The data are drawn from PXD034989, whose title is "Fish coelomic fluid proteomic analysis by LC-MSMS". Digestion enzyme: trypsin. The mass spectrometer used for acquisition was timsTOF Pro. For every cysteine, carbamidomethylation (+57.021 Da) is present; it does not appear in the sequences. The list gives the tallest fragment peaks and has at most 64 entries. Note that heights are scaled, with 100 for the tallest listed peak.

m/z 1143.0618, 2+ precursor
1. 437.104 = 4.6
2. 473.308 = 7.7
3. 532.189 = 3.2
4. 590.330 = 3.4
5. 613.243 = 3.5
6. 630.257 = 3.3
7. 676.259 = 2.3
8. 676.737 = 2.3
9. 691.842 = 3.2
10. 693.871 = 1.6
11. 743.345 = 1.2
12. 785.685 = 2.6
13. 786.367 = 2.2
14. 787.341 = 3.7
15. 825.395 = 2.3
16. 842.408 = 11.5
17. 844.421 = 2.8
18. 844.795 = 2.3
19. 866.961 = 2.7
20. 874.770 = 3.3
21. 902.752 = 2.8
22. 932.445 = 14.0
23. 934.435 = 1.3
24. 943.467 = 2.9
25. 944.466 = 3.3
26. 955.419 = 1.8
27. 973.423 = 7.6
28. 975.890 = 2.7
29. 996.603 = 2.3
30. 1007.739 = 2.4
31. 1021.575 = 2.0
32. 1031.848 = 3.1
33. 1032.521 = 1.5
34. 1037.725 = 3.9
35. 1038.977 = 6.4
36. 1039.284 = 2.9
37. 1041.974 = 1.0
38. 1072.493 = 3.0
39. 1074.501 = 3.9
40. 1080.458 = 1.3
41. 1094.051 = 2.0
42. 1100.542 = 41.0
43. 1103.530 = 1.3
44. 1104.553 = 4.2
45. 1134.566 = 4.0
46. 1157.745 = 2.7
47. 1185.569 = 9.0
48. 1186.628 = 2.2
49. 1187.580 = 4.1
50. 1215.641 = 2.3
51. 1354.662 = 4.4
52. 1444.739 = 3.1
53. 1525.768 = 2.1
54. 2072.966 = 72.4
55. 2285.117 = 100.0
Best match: VIPSCADVTEIPAPCSDNIVK
Estimated confidence: 90%
Calculated mass: 2284.1079 Da; Precursor error: +0.5 ppm; Intensity explained: 70%; Order not fixed by the main ion series: V1-I2, P3-D7, P12-A13, P14-D17, N18-K21
Peaks accounted for: {"2285.117": "precursor+", "2072.966": "y_19+", "1100.542": "y_10+", "932.445": "y_8+", "842.408": "b_8+", "1185.569": "b_11+", "473.308": "y_4+", "1134.566": "precursor-NH3++", "944.466": "b_9+ isotope", "630.257": "int. PSCADV", "1072.493": "b_10+", "943.467": "b_9+", "1525.768": "y_14-NH3+", "743.345": "b_7+"}